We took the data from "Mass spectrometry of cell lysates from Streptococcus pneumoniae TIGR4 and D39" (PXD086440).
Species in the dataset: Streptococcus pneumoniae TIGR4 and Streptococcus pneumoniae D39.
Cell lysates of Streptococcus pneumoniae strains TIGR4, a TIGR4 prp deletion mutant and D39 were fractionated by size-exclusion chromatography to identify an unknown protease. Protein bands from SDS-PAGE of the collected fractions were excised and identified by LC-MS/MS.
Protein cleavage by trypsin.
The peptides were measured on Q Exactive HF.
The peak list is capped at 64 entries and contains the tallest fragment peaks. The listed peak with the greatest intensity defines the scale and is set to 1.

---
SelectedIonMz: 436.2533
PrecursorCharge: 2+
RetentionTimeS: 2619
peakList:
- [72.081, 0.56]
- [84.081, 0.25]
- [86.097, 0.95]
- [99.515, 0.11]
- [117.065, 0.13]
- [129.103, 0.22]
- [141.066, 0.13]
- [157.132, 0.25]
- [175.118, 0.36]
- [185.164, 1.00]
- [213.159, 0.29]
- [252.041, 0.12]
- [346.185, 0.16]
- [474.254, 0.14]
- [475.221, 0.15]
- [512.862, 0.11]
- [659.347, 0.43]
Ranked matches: {"VIAIENGR": "99%"}
Mods: none
Protein: Cell division ATP-binding protein FtsE (ftsE, A0A0H2ZM82)
Position in protein: 209-216
Organism: Streptococcus pneumoniae
Measured neutral mass: 870.492 Da
Stretches of unproven order: V1-I2, A3-I4, N6-G7
Annotation: 72.08 is imm V | 86.10 is imm L/I | 175.12 is y1 | 185.16 is a2 | 213.16 is b2 | 346.19 is y3 | 475.22 is y4 | 659.35 is y6